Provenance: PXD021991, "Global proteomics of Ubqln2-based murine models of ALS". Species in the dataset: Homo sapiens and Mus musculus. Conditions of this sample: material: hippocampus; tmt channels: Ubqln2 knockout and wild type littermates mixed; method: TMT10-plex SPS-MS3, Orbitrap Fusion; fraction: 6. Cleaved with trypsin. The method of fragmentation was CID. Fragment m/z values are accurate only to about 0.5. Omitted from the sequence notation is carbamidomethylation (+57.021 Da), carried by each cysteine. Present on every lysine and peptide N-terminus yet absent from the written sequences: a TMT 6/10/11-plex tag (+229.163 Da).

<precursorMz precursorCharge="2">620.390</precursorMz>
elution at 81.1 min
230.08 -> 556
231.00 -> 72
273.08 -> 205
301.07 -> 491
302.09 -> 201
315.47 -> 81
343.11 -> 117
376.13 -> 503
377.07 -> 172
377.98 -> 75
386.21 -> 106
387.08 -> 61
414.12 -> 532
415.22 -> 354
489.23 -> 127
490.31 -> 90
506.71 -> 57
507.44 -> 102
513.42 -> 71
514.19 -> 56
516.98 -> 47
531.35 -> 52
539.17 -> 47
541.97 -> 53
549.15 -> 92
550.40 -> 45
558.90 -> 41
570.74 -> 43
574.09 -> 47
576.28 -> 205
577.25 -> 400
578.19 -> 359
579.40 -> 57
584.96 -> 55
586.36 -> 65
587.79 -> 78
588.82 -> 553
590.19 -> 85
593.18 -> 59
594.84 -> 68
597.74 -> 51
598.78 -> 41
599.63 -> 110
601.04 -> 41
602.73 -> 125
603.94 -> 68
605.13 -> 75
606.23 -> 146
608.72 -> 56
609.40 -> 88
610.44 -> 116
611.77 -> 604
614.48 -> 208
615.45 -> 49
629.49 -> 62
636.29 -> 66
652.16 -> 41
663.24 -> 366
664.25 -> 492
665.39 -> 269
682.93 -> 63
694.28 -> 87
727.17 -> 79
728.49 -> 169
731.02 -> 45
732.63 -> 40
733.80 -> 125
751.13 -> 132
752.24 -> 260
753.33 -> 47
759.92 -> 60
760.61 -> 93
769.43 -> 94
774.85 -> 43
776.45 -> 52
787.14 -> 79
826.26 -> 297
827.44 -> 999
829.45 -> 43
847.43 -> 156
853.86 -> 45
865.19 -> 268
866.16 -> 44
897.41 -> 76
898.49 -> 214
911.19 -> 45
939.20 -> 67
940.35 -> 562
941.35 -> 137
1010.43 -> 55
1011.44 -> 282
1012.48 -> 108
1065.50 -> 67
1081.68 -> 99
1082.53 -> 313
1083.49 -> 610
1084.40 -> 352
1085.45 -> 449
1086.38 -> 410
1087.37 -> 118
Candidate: ALYSSIK
P(correct): 85%
Runners-up: ALYSSLK (confidence 10%)
The I/L forms fit the peaks equally well.
Elemental formula: C52[13C]8H100N10[15N]2O15 | Theoretical neutral mass: 1238.7640 Da | Bond coverage: 6 of 6 | Neutral mass: 1238.765 Da | Order taken from the database: none
Annotation, taking the likeliest candidate: 414.12 -> b2 | 376.13 -> y1 | 664.25 -> b4 | 301.07 -> b1 | 577.25 -> b3 | 663.24 -> y4 | 826.26 -> y5 | 665.39 -> b4 M+1 | 273.08 -> a1 | 576.28 -> y3 | 377.07 -> y1 M+1 | 489.23 -> y2 | 386.21 -> a2 | 549.15 -> a3 | 636.29 -> a4